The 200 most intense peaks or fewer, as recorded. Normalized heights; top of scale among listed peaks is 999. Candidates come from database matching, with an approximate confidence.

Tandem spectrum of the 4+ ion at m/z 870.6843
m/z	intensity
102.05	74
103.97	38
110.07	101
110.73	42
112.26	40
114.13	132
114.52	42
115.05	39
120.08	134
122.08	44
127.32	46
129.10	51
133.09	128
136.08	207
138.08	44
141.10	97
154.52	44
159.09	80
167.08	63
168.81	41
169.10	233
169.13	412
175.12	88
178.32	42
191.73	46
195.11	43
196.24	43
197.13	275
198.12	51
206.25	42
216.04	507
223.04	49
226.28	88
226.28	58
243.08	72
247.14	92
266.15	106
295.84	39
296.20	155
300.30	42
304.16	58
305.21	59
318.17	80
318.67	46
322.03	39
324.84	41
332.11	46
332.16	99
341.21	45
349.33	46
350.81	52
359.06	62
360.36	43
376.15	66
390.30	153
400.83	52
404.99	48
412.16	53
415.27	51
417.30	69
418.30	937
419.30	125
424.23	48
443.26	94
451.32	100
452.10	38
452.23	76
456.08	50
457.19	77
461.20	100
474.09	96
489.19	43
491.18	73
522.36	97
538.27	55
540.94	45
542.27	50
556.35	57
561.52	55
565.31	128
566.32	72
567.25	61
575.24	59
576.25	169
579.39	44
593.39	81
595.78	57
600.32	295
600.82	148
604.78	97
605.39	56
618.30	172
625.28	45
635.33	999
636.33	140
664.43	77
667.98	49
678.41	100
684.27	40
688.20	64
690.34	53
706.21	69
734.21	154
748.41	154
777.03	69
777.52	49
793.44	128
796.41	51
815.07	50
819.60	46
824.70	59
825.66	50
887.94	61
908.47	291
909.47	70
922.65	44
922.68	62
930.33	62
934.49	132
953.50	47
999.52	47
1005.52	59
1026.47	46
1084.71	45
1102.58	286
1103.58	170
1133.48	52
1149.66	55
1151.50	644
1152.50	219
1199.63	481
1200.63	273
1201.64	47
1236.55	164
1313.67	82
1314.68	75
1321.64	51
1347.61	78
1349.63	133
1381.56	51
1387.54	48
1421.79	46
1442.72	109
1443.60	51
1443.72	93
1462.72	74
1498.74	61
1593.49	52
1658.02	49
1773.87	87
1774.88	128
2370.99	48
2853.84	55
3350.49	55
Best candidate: [TMTpro]-IPYDDY[Phospho]PVVFLPAYENPPAWIPPHER (confidence 99%)
Mods: a TMTpro tag on the N-terminus and phosphorylation on Y6
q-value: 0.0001
Taxon: Homo sapiens
Residues the ladder does not order: P2-Y3, P7-V8, V9-L11, P12-Y14, P23-H24
Fragment assignments:
m/z 102.05: Imm-E
m/z 110.07: Imm-H
m/z 120.08: Imm-F
m/z 136.08: Imm-Y
m/z 141.10: int. PA-28
m/z 159.09: Imm-W
m/z 169.10: int. PA
m/z 169.13: int. PV-28
m/z 175.12: y(1)
m/z 195.11: int. PP
m/z 197.13: int. PV
m/z 216.04: Imm-Y(ph)
m/z 247.14: int. VF
m/z 266.15: int. PPA
m/z 296.20: int. PVV
m/z 304.16: y(2)
m/z 305.21: intact tag
m/z 318.17: y(5)^2
m/z 318.67: y(5)^2 13C
m/z 332.16: int. PAY
m/z 359.06: int. DY[Phospho]
m/z 376.15: int. PYD
m/z 390.30: a(1)
m/z 418.30: b(1)
m/z 419.30: b(1) 13C
m/z 443.26: int. PVVF
m/z 452.23: int. PPAW
m/z 461.20: int. PAYE
m/z 474.09: int. DDY[Phospho]
m/z 491.18: int. PYDD
m/z 538.27: y(4)
m/z 556.35: int. PVVFL
m/z 565.31: int. PPAWI
m/z 566.32: int. PPAWI 13C
m/z 575.24: int. PAYEN
m/z 600.32: y(10)^2
m/z 600.82: y(10)^2 13C
m/z 618.30: y(5)-17
m/z 635.33: y(5)
m/z 636.33: y(5) 13C
m/z 678.41: b(3)
m/z 734.21: int. PYDDY[Phospho]
m/z 748.41: y(6)
m/z 793.44: b(4)
m/z 908.47: b(5)
m/z 909.47: b(5) 13C
m/z 934.49: y(7)
m/z 1005.52: y(8)
m/z 1102.58: y(9)
m/z 1103.58: y(9) 13C
m/z 1133.48: b(6)-18
m/z 1151.50: b(6)
m/z 1152.50: b(6) 13C
m/z 1199.63: y(10)
m/z 1200.63: y(10) 13C
m/z 1201.64: y(10) 13C2
m/z 1313.67: y(11)
m/z 1314.68: y(11) 13C
m/z 1347.61: b(8)
m/z 1442.72: y(12)
m/z 1443.72: y(12) 13C
m/z 1773.87: y(15)
m/z 1774.88: y(15) 13C

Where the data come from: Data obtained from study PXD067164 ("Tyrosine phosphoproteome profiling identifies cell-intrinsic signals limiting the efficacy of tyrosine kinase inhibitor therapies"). Biological source: Homo sapiens. Enzyme used for proteolysis: trypsin. Instrument and fragmentation method: Orbitrap Exploris 480, HCD.